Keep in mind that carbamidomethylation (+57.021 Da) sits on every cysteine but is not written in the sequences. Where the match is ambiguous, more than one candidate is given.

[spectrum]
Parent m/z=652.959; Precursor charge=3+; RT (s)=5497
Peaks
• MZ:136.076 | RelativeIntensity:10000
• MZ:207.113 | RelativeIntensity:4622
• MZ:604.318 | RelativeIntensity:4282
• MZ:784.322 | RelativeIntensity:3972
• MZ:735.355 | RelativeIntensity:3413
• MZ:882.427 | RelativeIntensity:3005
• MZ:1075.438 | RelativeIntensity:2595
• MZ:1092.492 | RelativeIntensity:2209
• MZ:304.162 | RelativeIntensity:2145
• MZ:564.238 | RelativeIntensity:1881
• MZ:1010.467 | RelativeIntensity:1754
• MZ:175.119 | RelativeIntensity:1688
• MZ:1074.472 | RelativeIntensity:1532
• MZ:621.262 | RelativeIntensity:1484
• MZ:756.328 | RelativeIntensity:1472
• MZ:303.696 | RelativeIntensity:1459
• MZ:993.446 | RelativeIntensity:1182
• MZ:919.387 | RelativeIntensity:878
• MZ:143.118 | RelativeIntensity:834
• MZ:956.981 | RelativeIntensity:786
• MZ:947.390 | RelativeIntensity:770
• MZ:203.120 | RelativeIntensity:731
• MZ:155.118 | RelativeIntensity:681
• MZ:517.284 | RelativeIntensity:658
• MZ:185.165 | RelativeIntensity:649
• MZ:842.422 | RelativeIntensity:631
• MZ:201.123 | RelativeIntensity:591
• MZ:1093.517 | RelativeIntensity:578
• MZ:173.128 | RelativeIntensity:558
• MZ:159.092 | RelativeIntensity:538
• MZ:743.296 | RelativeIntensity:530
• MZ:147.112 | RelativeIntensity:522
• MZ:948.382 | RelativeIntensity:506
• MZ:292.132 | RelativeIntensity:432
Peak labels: 175.119 -> y1 | 517.284 -> y4 | 604.318 -> y5 | 735.355 -> y6 | 882.427 -> y7 | 564.238 -> b4 | 621.262 -> b5 | 784.322 -> b6 | 947.390 -> b7 | 1075.438 -> b8 | 993.446 -> y8-NH3 | 756.328 -> a6 | 919.387 -> a7 | 136.076 -> Y immonium | 159.092 -> W immonium
Top hit: RYEN[Deamidated]GYYQFMSGVWR (very likely, 95%)
Mods: deamidation on N4; Matched intensity: 63%; Cleavages seen: 9 of 14; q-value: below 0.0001; From protein: Glucosyltransferase-I (gtfB, P08987); Order not fixed by the main ion series: R1-N4, G12-W14

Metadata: The sample was obtained from Streptococcus mutans serotype C. The sample: material: cytoplasmic membrane; medium: Terleckyj defined medium; genotype: srtA deletion. The proteins had been digested by trypsin. Measured on Q Exactive HF.